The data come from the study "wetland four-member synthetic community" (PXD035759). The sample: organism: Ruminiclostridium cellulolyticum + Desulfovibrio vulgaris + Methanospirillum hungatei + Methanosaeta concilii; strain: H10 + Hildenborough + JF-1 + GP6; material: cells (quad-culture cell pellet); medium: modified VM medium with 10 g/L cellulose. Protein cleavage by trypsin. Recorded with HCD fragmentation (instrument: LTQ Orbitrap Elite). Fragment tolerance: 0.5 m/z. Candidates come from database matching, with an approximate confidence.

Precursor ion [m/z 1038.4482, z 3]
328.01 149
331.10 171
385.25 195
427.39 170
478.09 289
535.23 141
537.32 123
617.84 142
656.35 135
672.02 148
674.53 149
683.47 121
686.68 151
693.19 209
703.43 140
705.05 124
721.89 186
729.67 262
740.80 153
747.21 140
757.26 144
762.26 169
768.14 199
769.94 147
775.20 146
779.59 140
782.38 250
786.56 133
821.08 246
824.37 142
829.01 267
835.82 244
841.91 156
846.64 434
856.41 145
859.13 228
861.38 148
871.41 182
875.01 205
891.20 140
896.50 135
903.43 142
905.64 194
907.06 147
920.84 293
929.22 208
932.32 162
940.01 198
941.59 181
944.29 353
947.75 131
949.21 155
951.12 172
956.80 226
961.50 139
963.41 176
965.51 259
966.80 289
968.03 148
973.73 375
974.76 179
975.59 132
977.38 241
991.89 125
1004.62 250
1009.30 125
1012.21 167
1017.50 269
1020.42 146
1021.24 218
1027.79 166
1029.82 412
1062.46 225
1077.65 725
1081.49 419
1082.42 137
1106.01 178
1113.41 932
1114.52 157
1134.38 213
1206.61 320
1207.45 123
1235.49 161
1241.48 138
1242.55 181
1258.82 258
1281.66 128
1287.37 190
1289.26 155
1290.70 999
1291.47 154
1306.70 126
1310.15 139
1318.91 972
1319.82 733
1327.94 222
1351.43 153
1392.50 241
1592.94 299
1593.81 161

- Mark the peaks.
  1134.38 (y10) | 782.38 (y14 2+) | 846.64 (y15 2+) | 1020.42 (y18 2+) | 1077.65 (y19 2+) | 1113.41 (y20 2+) | 1241.48 (y22 2+) | 1318.91 (y24 2+) | 1392.50 (y25 2+) | 331.10 (b3) | 478.09 (b4) | 535.23 (b5) | 871.41 (b8-H2O) | 703.43 (b7 or y6-NH3)

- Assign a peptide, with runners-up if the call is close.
  * DSQM[Oxidation]GPAWANSLFEDNAEHGYGM[Oxidation]QLGQK (confidence 0.98)

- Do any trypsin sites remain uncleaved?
  None were missed.